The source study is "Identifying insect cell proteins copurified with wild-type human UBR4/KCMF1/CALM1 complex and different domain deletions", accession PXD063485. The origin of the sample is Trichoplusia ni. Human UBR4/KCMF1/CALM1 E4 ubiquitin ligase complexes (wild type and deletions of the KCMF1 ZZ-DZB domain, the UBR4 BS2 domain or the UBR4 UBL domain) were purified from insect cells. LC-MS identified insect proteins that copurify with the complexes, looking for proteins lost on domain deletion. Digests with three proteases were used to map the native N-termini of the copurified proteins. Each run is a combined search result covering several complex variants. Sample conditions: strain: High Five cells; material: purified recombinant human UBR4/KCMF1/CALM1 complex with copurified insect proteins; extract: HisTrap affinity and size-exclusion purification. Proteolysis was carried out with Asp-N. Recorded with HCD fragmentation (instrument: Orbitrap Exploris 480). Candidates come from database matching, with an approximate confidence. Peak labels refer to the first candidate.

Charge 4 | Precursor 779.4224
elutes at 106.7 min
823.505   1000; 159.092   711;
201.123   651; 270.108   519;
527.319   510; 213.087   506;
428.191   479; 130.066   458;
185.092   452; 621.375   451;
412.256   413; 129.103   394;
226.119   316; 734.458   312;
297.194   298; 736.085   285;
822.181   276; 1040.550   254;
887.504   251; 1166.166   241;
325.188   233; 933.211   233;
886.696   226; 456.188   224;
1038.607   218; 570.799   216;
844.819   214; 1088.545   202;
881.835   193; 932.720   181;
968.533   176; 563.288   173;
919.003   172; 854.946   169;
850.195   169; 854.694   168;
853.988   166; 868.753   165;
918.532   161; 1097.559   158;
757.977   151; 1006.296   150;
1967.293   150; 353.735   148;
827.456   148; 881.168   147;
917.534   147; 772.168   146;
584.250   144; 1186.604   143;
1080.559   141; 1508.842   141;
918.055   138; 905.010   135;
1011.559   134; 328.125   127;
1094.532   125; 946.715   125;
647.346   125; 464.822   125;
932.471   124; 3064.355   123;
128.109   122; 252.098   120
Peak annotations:
  823.505 y8
  159.092 W immonium
  270.108 b3
  527.319 y5
  213.087 b2
  428.191 a4
  185.092 a2
  621.375 internal PAKPQV
  412.256 y8^2+
  297.194 internal PAK
  1166.166 y23^2+
  325.188 internal PQV
  456.188 b4
  1088.545 b21-NH3^2+
  917.534 y18^2+
  584.250 b5
  1186.604 b23-NH3^2+
  252.098 b3-H2O
What it could be:
  DPGWQTVNAALQKLGREEAAGVPAKPQVLA: high
Modified residues: none; Calculated monoisotopic mass: 3113.6622 Da; Precursor mass error: -0.5 ppm; Explained intensity: 43%; Neutral mass: 3113.660 Da; Residues whose order the peaks leave open: D1-P2, T6-V7, N8-Q12, K13-V22, P23-K25, P26-A30